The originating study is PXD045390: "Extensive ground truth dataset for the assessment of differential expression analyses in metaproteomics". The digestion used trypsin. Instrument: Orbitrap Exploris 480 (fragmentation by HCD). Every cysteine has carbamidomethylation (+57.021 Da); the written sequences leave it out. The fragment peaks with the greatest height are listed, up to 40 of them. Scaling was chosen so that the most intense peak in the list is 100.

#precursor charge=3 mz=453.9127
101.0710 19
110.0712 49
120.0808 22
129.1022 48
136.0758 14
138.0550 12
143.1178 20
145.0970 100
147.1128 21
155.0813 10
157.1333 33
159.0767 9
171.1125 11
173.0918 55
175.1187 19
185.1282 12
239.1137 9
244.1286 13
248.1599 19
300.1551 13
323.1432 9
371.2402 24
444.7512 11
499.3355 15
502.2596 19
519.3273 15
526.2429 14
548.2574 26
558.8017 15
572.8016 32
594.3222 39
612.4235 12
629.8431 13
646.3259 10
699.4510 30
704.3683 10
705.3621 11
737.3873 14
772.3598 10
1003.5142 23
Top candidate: TAAIDAINRGETK [confident]
Elemental formula: C56H98N18O21
Calculated monoisotopic mass: 1358.7154 Da
Precursor error: +0.6 ppm
Matched intensity: 53%
Cleavages seen: 8 of 12
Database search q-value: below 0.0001
Neutral mass: 1358.716 Da
Order taken from the database: A6-I7, N8-E11
Assignments: 145.10 -> a2; 173.09 -> b2; 129.10 -> y1-H2O; 594.32 -> y11 2+; 157.13 -> internal-AI-CO; 1003.51 -> y9; 147.11 -> y1; 502.26 -> y9 2+; 248.16 -> y2; 558.80 -> y10 2+; 244.13 -> b3; 300.16 -> internal-AID; 629.84 -> y12 2+; 185.13 -> internal-AI; 444.75 -> y8 2+; 155.08 -> b2-H2O; 704.37 -> y6
Probably co-isolated: HGQPGAISLKPVR (3+), giving 175.12 -> y1; 323.14 -> b3; 371.24 -> y3; 499.34 -> y4; 548.26 -> b6; 699.45 -> y6